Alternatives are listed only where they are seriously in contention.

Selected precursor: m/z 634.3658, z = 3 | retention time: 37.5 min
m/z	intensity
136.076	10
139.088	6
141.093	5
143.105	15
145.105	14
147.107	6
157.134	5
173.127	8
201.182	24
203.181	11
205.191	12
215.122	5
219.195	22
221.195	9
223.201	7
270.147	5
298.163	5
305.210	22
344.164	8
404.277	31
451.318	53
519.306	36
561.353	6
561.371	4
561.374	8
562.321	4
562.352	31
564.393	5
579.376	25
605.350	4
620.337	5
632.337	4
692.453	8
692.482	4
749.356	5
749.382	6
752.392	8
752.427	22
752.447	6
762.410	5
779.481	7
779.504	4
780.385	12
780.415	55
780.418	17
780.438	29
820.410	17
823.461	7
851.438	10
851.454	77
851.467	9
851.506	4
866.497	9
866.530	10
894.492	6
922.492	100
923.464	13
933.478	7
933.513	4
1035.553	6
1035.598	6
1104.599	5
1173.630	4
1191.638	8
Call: [iTRAQ8plex]-VDNFAALSSIQK[iTRAQ8plex]
ID confidence: very high
PTMs: an iTRAQ 8-plex tag on the N-terminus and an iTRAQ 8-plex tag on K12 | Mass error: -6.5 ppm | Intensity explained: 53% | Precursor neutral mass: 1900.076 Da | Order taken from the database: N3-F4
Peak annotations:
136.076	10	n/a
139.088	6	n/a
141.093	5	n/a
143.105	15	n/a
145.105	14	n/a
147.107	6	n/a
157.134	5	n/a
173.127	8	n/a
201.182	24	n/a
203.181	11	n/a
205.191	12	n/a
215.122	5	n/a
219.195	22	n/a
221.195	9	n/a
223.201	7	n/a
270.147	5	n/a
298.163	5	n/a
305.210	22	tag ion
344.164	8	n/a
404.277	31	b1
451.318	53	y1
519.306	36	b2
561.353	6	y8++
561.371	4	n/a
561.374	8	n/a
562.321	4	n/a
562.352	31	y2-NH3
564.393	5	n/a
579.376	25	y2
605.350	4	a3
620.337	5	n/a
632.337	4	n/a
692.453	8	y3
692.482	4	n/a
749.356	5	n/a
749.382	6	n/a
752.392	8	n/a
752.427	22	a4
752.447	6	n/a
762.410	5	b4-H2O
779.481	7	n/a
779.504	4	y4
780.385	12	n/a
780.415	55	n/a
780.418	17	b4
780.438	29	n/a
820.410	17	n/a
823.461	7	a5
851.438	10	n/a
851.454	77	b5
851.467	9	n/a
851.506	4	n/a
866.497	9	n/a
866.530	10	y5
894.492	6	a6
922.492	100	b6
923.464	13	n/a
933.478	7	n/a
933.513	4	n/a
1035.553	6	n/a
1035.598	6	b7
1104.599	5	b8-H2O
1173.630	4	n/a
1191.638	8	b9-H2O

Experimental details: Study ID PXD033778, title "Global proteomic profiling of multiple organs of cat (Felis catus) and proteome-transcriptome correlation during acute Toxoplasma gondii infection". The sample analysed here came from Felis catus. The sample: time: 7 days post-infection. Proteins were cut into peptides with trypsin. Data acquired on TripleTOF 5600.